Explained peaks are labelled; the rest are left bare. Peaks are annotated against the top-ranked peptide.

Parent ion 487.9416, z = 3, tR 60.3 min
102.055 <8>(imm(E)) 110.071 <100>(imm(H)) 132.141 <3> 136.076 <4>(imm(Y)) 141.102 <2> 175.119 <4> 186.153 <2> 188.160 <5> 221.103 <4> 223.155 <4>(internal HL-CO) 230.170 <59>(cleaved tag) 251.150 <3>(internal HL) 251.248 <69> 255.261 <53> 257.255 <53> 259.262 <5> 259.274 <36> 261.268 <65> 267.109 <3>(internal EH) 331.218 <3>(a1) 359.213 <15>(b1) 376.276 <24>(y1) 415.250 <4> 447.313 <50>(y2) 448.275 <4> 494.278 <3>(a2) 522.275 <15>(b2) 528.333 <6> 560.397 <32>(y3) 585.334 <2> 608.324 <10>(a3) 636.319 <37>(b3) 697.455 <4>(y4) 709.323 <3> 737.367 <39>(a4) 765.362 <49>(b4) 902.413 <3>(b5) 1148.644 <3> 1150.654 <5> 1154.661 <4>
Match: (+229.16)-EYNEHLAK(+229.16) (0.99)
Modifications: a TMT 6/10/11-plex tag on the N-terminus and a TMT 6/10/11-plex tag on K8; Chemical formula: C60[13C]8H106N14[15N]2O19; Calculated mass: 1460.8029 Da; Cleavages seen: 7 of 7; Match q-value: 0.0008

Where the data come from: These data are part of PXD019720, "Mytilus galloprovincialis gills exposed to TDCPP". Sampled organism(s): Mytilus galloprovincialis. Mediterranean mussels were exposed for 7 and 28 days to seawater (control), an acetone solvent control, or 10 µg/L of the flame retardant TDCPP, and their gill proteomes were compared. Gill protein pools from the six treatments were labelled with TMT 6-plex, with one pool per treatment in each of three multiplexed experiments. Each experiment was split into eight high-pH reversed-phase fractions. Conditions of this sample: run type: fraction series; material: gills; mixed conditions: control, solvent control (acetone) and TDCPP 10 µg/L at 7 and 28 days; extract: high pH reversed-phase peptide fraction; fraction: fraction 3. Digestion enzyme: trypsin. MS instrument: LTQ Orbitrap Elite.